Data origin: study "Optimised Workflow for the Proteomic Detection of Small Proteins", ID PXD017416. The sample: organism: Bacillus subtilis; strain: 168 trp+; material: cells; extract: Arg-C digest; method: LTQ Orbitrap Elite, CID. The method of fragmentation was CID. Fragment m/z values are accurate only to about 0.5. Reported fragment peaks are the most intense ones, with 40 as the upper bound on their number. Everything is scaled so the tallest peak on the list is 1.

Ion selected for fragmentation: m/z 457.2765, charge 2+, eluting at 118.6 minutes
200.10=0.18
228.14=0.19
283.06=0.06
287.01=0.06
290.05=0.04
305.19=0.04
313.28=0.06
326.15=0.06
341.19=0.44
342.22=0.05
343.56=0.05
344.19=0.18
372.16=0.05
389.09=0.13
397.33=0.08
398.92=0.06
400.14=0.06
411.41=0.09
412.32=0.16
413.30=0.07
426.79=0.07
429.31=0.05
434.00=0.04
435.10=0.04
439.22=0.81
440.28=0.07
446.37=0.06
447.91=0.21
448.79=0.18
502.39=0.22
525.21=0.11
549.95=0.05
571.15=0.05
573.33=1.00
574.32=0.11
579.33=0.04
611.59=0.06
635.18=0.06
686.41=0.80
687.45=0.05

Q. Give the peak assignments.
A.
* 290.05 = y2 +DR
* 389.09 = y3 +V
* 502.39 = y4 +L
* 573.33 = y5 +A
* 686.41 = y6 +I
* 344.19 = y6 2+
* 228.14 = b2 +NL
* 341.19 = b3 +I
* 412.32 = b4 +A
* 525.21 = b5 +L
* 372.16 = y3-NH3
* 200.10 = a2
* 313.28 = a3
* 574.32 = y5 isotope
* 687.45 = y6 isotope

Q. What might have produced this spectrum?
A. NLIALVDR
Confidence: firm
Close rivals: none in contention

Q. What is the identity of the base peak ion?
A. m/z 573.33 is assigned as y5, that is, the last 5 residues (ALVDR), charge 1+.